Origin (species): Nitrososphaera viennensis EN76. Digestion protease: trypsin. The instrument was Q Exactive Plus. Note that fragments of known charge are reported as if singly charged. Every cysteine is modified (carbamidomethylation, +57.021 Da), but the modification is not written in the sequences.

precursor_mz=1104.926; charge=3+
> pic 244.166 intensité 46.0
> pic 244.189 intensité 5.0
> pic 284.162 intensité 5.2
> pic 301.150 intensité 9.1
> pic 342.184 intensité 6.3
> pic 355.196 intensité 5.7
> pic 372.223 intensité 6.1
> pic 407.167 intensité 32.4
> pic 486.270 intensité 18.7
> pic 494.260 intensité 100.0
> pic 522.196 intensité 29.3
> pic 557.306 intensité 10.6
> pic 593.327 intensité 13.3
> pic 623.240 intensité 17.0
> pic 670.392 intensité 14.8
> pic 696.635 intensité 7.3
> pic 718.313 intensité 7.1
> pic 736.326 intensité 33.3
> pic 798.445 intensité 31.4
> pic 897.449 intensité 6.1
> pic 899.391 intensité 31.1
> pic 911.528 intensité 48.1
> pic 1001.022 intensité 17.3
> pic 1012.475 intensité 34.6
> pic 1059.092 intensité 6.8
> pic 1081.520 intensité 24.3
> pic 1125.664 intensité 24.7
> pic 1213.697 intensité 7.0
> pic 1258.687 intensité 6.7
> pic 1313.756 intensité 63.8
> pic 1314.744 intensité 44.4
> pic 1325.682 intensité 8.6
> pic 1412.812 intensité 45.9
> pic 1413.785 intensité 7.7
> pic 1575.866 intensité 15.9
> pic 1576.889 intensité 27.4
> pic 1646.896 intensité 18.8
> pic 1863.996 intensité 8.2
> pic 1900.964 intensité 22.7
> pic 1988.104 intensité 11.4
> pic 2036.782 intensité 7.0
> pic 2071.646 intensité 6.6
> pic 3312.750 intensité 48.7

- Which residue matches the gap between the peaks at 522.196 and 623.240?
  Spacing 101.044 -> threonine (T), residue mass 101.048.

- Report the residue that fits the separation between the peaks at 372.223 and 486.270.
  A difference of 114.047 is observed; it matches asparagine (N), residue mass 114.043.

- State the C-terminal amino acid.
  Lysine (K).

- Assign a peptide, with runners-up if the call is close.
  * DGPHDTIYIGKKPLMAYVTSTLIQLANQPK 99%

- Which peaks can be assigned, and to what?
  y2 244.166, internal PLM 342.184, y3-NH3 355.196, y3 372.223, b4 407.167, y4 486.270, b5 522.196, y5 557.306, b6 623.240, y6 670.392, b7-H2O 718.313, b7 736.326, y7 798.445, b8 899.391, y8 911.528, b9 1012.475, y10 1125.664, y12 1313.756, b12 1325.682, y13 1412.812, y14 1575.866, y15 1646.896, b17 1900.964, y18 1988.104, precursor 3312.750

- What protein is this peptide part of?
  DNA/RNA-binding protein Alba (albA2, A0A060HN46), residues 20 to 49.

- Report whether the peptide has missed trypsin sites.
  1: after K11.